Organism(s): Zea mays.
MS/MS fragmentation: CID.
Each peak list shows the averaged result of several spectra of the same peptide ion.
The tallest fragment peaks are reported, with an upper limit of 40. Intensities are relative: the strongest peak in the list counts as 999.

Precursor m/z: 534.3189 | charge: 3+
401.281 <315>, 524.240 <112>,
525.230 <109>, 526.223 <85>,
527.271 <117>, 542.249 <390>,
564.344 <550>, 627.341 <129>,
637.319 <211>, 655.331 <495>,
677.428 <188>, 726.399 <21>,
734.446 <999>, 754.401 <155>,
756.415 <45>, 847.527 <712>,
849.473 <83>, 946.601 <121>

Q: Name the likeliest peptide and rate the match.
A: EGVQQLVLGLYIIR
Confidence in the match: high, 99%

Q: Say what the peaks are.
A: 401.281 y3, 564.344 y4, 677.428 y5, 734.446 y6, 847.527 y7, 946.601 y8, 542.249 b5, 655.331 b6, 754.401 b7, 524.240 b5-H2O, 525.230 b5-NH3, 637.319 b6-H2O, 849.473 b8-H2O, 627.341 a6, 726.399 a7

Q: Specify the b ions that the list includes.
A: b5, b6 and b7.